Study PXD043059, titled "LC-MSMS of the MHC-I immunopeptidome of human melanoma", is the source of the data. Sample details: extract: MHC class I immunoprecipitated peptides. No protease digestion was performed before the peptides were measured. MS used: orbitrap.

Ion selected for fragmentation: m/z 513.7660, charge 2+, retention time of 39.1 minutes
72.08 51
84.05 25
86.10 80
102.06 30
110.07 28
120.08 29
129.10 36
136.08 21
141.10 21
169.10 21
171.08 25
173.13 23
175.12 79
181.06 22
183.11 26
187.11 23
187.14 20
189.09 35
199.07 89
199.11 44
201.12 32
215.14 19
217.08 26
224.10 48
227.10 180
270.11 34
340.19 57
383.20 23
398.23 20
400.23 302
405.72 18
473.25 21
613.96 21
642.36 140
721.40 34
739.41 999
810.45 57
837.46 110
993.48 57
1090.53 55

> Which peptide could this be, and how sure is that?
ESAPELPQR (very strong, 99%)

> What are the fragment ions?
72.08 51 unknown
84.05 25 immonium E-H2O
86.10 80 immonium L/I
102.06 30 a1
110.07 28 unknown
120.08 29 unknown
129.10 36 unknown
136.08 21 unknown
141.10 21 AP-CO internal
169.10 21 AP internal
171.08 25 unknown
173.13 23 unknown
175.12 79 y1
181.06 22 unknown
183.11 26 unknown
187.11 23 unknown
187.14 20 unknown
189.09 35 a2
199.07 89 b2-H2O
199.11 44 PE-CO internal
201.12 32 unknown
215.14 19 unknown
217.08 26 b2
224.10 48 unknown
227.10 180 PE internal
270.11 34 b3-H2O
340.19 57 PEL internal
383.20 23 y3-NH3
398.23 20 unknown
400.23 302 y3
405.72 18 y7 2+
473.25 21 unknown
613.96 21 unknown
642.36 140 y5
721.40 34 y6-H2O
739.41 999 y6
810.45 57 y7
837.46 110 unknown
993.48 57 unknown
1090.53 55 unknown

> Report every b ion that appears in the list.
b2.

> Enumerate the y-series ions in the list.
y1, y3, y5, y6 and y7.